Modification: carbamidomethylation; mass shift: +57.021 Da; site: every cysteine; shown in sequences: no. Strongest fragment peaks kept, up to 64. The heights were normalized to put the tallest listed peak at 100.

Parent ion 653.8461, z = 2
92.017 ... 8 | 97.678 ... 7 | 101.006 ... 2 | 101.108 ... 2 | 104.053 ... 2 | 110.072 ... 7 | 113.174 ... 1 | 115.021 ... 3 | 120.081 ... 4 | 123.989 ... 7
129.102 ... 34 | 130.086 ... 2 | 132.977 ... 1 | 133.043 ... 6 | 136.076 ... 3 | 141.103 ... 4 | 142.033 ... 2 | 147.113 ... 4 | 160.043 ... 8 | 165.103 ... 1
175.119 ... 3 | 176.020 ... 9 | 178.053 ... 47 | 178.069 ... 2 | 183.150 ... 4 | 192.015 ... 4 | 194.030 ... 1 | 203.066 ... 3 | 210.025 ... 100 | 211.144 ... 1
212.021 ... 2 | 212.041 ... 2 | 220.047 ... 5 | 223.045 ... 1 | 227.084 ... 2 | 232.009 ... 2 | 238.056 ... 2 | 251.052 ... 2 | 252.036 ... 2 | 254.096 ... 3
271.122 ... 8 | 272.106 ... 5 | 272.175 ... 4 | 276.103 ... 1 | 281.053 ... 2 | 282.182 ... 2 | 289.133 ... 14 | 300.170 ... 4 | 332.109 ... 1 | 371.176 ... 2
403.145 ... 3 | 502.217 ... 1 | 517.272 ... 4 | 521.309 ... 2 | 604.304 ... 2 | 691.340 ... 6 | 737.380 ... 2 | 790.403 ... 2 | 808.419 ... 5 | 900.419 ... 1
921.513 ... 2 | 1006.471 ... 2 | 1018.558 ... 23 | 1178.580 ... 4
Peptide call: KCPIASENFLK
Match confidence: near certain, 99%
Formula: C58H95N15O17S
Cleavages seen: 8 of 10
Source protein: Cyclophilin-like protein (LtaPh_3632100, A0A640KWL3)
Precursor neutral mass: 1305.678 Da
Order not shown by the fragments: S6-E7, F9-L10
Peak assignments:
147.113 → y1 +K
521.309 → y4 +NFL
737.380 → y6 +SE
808.419 → y7 +A
921.513 → y8 +I
1018.558 → y9 +P
1178.580 → y10 +C
289.133 → b2 +KC
900.419 → b8
129.102 → y1-H2O
130.086 → y1-NH3
790.403 → y7-H2O
271.122 → b2-H2O
272.106 → b2-NH3
101.108 → a1
120.081 → imm(F)
133.043 → imm(C(cam))

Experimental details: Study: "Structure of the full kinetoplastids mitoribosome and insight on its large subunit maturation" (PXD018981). The study covers Leishmania tarentolae and Trypanosoma cruzi cruzi. Digestion of the proteins employed trypsin. Instrument: Q Exactive (fragmentation by HCD).